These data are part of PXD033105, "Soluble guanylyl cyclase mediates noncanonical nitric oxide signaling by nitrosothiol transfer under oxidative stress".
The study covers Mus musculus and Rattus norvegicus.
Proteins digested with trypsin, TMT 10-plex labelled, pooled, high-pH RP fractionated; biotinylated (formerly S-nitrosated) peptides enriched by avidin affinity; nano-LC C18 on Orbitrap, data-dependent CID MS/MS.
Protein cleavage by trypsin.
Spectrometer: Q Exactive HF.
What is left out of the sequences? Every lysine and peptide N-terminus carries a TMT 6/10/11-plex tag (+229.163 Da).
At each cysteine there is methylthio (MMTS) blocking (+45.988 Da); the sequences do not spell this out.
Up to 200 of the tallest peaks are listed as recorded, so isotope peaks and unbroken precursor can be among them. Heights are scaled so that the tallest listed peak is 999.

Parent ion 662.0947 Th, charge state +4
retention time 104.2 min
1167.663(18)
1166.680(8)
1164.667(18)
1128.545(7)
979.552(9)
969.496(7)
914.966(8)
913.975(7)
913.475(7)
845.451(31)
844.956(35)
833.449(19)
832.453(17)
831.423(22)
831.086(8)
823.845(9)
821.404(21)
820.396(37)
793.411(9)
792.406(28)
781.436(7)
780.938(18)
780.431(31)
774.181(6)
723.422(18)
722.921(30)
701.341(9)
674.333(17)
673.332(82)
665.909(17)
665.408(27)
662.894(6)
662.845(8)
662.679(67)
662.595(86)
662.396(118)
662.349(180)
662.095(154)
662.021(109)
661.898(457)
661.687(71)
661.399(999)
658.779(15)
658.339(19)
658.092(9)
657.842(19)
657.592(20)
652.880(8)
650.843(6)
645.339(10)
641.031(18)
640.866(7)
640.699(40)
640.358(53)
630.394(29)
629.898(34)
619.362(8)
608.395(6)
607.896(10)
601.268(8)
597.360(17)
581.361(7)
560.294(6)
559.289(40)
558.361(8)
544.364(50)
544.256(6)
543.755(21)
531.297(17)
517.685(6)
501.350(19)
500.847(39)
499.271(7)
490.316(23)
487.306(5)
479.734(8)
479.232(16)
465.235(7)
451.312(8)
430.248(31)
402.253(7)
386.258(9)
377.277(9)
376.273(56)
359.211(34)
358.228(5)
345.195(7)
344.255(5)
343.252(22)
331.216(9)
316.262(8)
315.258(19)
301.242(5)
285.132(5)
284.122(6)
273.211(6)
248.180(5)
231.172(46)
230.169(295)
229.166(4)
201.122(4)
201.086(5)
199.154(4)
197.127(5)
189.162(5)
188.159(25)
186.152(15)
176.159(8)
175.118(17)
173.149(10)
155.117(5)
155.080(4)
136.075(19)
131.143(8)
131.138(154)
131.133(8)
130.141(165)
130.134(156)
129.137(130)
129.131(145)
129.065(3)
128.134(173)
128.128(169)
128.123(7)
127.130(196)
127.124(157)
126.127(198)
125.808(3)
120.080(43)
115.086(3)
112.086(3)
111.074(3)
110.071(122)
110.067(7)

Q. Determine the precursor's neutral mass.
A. Neutral mass: 2644.350 Da; formula: (m/z − 1.00728) × 4.

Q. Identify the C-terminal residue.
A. K = lysine.

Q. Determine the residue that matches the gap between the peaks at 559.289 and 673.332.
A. A gap of 114.043 fits asparagine (N), residue mass 114.043.

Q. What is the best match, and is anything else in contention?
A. EAENFHEDDDVDVKPAK
Chance of being right: 0.99

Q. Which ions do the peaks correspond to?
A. 230.169 intact tag | 126.127 tag reporter | 127.130 tag reporter | 662.349 precursor⁴⁺+i | 128.134 tag reporter | 128.128 tag reporter | 130.141 tag reporter | 127.124 tag reporter | 130.134 tag reporter | 131.138 tag reporter | 662.095 precursor⁴⁺ | 129.131 tag reporter | 129.137 tag reporter | 110.071 imm. H | 662.595 precursor⁴⁺+2i | 673.332 b4 | 376.273 y1 | 544.364 y3 | 231.172 intact tag+i | 120.080 imm. F | 559.289 b3 | 500.847 y5²⁺ | 820.396 b5 | 844.956 y11²⁺ | 359.211 b1 | 845.451 y11²⁺+i | 430.248 b2 | 780.431 y10²⁺ | 722.921 y9²⁺ | 792.406 a5 | 665.408 y8²⁺ | 543.755 b7²⁺ | 821.404 b5+i | 657.592 precursor-H2O⁴⁺ | 658.339 y13³⁺ | 501.350 y5²⁺+i | 657.842 precursor-NH3⁴⁺ | 723.422 y9²⁺+i | 780.938 y10²⁺+i | 531.297 a3 | 674.333 b4+i | 665.909 y8²⁺+i | 479.232 b6²⁺ | 658.779 b9²⁺ | 645.339 a4 | 607.896 y7²⁺ | 701.341 b14³⁺ | 658.092 precursor-NH3⁴⁺+i | 793.411 a5+i | 331.216 a1 | 377.277 y1+i | 662.845 precursor⁴⁺+3i | 558.361 y6²⁺ | 451.312 y4²⁺ | 601.268 b8²⁺ | 479.734 b6²⁺+i | 131.143 tag reporter | 131.133 tag reporter | 128.123 tag reporter | 402.253 a2 | 913.475 y12²⁺ | 781.436 y10²⁺+2i | 913.975 y12²⁺+i | 560.294 b3+i | 544.256 b7²⁺+i | 608.395 y7²⁺+i | 285.132 internal-FH | 201.086 internal-AE | 111.074 imm. H+i